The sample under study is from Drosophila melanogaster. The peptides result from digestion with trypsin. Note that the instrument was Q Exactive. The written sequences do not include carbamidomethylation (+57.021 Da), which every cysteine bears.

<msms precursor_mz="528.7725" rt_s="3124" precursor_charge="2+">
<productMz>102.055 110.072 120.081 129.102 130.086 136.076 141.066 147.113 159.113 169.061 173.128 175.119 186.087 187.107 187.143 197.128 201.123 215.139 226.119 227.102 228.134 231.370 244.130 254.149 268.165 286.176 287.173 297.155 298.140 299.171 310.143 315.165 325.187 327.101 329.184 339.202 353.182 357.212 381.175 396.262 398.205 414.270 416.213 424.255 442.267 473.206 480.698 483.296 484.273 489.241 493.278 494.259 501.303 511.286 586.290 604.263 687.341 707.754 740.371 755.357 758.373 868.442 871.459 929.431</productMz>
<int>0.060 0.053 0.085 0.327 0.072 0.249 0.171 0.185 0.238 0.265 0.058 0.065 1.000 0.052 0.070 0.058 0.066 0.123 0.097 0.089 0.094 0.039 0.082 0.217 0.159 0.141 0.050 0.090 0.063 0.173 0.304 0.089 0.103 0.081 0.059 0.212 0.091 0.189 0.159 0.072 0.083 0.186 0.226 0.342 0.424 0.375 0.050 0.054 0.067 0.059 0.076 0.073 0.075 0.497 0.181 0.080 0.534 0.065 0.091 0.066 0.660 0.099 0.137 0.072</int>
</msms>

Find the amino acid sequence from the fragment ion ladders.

The precursor has m/z 528.7725 and charge 2+, which gives a neutral mass of 1055.530 Da.

y ladder from the C-terminus, baseline water + proton = 19.018:
y1 147.113: +128.095 = K
y2 310.143: +163.030 = M(+31.99)
y3 473.206: +163.063 = Y
y4 586.290: +113.084 = L/I
y5 687.341: +101.051 = T
y6 758.373: +71.032 = A
y7 871.459: +113.086 = L/I
Going from the last y ion to the whole peptide (MH+): 185.08 = possibly A + N, or G + Q

Series: b; read from: N-terminus; start: a proton (1.007):
b2 186.087: +185.080 = possibly A + N, or G + Q
b3 299.171: +113.084 = L/I

Partial sequence: [185.080]LATLYM[Dioxidation]K. Any L could be I.

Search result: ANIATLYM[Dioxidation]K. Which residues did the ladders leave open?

- AN: calculated 185.080, observed 185.080
The peptide's calculated mass is 1055.532 Da.

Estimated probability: 90%
Marked peaks: 186.087 is b2; 758.373 is y6; 687.341 is y5; 473.206 is y3; 129.102 is y1-H2O; 310.143 is y2; 169.061 is b2-NH3; 136.076 is Y immonium; 147.113 is y1; 586.290 is y4; 299.171 is b3; 268.165 is internal IAT-H2O; 286.176 is internal IAT; 871.459 is y7; 215.139 is internal TL; 228.134 is internal NI; 353.182 is b4-NH3; 740.371 is y6-H2O; 327.101 is internal YM[Dioxidation]; 130.086 is y1-NH3; 187.143 is internal TL-CO; 197.128 is internal TL-H2O